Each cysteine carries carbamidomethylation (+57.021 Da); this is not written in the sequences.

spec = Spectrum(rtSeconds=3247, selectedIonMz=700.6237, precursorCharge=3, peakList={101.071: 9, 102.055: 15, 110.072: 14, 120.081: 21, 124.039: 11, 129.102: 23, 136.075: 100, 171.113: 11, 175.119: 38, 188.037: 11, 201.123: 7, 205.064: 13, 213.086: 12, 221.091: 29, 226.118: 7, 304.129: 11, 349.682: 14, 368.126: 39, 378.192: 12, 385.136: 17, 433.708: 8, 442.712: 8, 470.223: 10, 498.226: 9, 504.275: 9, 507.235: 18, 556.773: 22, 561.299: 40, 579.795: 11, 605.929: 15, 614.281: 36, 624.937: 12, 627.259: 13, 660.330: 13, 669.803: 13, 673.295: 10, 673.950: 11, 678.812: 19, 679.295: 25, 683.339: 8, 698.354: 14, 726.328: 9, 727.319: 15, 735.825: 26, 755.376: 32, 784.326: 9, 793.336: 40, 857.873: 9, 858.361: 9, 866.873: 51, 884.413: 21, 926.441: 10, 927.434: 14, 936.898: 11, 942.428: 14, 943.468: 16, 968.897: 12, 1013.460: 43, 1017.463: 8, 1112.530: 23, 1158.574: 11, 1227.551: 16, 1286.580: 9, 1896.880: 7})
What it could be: {"YGM(ox)FDNEDVEEGHGSLER": "99%"}
Modified residues: oxidation on M3 | Calculated mass: 2098.8538 Da | Share of listed intensity explained: 72% | Cleavages seen: 14 of 17 | Taxon: Marchantia polymorpha | Neutral mass: 2098.849 Da | Order taken from the database: N6-E7, S15-E17
Marked peaks: 102.055 E immonium | 110.072 H immonium | 120.081 F immonium | 136.075 Y immonium | 175.119 y1 | 201.123 SL internal | 205.064 GM(ox) internal | 221.091 b2 | 304.129 b3-CH4SO | 349.682 y6^2 | 368.126 b3 | 378.192 y7^2 | 433.708 y8-H2O^2 | 442.712 y8^2 | 498.226 y9-H2O^2 | 504.275 y4 | 507.235 y9^2 | 556.773 y10^2 | 561.299 y5 | 614.281 y11^2 | 627.259 y16^3 | 669.803 y12-H2O^2 | 679.295 precursor-CH4SO^3 | 698.354 y6 | 735.825 y13^2 | 755.376 y7 | 784.326 y14-H2O^2 | 793.336 y14^2 | 857.873 y15-H2O^2 | 858.361 y15-NH3^2 | 866.873 y15^2 | 884.413 y8 | 936.898 y17-CH4SO^2 | 968.897 y17^2 | 1013.460 y9 | 1112.530 y10 | 1227.551 y11

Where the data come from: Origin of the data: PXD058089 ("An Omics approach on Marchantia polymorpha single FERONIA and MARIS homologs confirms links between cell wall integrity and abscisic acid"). The sample was taken from Marchantia polymorpha. Sample conditions: run type: fraction series; material: thallus with rhizoids; pooled conditions: Tak-1, Tak-2, Mpfer-1, Mpmri-1; extract: strong cation exchange fractionation; fraction: SCX fraction 7. Proteins were digested with trypsin. These are HCD spectra acquired on Q Exactive Plus.